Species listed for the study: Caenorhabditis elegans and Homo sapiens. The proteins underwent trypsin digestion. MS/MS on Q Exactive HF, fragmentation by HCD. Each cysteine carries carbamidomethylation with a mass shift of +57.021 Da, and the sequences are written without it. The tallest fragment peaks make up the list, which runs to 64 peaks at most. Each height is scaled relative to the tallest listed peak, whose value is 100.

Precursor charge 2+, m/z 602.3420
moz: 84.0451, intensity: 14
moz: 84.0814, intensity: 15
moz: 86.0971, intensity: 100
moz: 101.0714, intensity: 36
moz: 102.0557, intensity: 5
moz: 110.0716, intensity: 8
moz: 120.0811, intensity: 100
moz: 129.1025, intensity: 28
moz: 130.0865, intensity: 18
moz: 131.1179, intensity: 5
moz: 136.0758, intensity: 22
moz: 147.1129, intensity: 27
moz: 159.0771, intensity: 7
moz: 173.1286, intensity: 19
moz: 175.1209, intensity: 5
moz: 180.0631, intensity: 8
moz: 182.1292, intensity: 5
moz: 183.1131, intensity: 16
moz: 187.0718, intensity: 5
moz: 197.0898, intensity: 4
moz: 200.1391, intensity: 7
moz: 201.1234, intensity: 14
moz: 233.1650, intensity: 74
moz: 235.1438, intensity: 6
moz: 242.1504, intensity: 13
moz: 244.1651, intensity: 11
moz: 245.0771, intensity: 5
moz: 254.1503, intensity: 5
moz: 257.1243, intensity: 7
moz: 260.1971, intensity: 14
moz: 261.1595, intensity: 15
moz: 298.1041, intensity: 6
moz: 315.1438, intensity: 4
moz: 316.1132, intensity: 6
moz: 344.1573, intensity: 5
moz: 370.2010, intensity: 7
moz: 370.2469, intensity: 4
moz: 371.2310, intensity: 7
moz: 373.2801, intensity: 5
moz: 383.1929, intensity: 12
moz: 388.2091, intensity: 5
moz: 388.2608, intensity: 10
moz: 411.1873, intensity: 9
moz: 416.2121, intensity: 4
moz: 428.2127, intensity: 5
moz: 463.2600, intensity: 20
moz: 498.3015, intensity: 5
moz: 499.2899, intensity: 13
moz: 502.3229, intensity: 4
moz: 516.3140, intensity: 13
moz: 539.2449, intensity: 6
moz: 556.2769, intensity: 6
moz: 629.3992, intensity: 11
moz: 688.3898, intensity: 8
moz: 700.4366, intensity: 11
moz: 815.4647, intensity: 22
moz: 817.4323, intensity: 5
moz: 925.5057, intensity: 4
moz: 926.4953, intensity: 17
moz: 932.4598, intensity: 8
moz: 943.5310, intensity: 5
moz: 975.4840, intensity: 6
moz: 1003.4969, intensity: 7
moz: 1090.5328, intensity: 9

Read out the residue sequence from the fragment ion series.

The precursor at m/z 602.3420, charge 2+, has a neutral mass of 1202.669 Da.

y series, read from the C-terminus, starting from water plus a proton (19.018):
y1 147.1129: +128.0951 = K
y2 260.1971: +113.0842 = L/I
y4 516.3140: +256.1169 = a mass that would fit Q + Q
y5 629.3992: +113.0852 = L/I
y6 700.4366: +71.0374 = A
y7 815.4647: +115.0281 = a mass that would fit D
y8 943.5310: +128.0663 = Q
From the last y ion to the whole peptide (MH+): 260.15 = tentatively F + L/I, order unknown

Together the steps give <gap 260.15>Q<gap 115.0281>AL<gap 256.1169>LK, with each open stretch written as its mass. Mass does not tell L from I, so L stands for either.

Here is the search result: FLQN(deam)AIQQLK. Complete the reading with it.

260.15 Da is FL, whose residues add up to 260.152.
115.0281 Da is N(deam), whose residues add up to 115.027.
256.1169 Da is QQ, whose residues add up to 256.117.
The peptide's calculated mass is 1202.666 Da.

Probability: 0.99
Labelled peaks: y1 147.1129, y2 260.1971, y4 516.3140, y5 629.3992, y6 700.4366, y7 815.4647, y8 943.5310, b2 261.1595, y1-H2O 129.1025, y1-NH3 130.0865, y3-H2O 370.2469, y3-NH3 371.2310, y4-H2O 498.3015, y4-NH3 499.2899, y8-NH3 926.4953, a2 233.1650, N(deam)A-CO internal 159.0771, N(deam)A internal 187.0718, LQ internal 242.1504, QQ internal 257.1243, LQN(deam)A internal 428.2127, immonium Q-NH3 84.0451, immonium K-NH3 84.0814, immonium L/I 86.0971, immonium Q 101.0714, immonium F 120.0811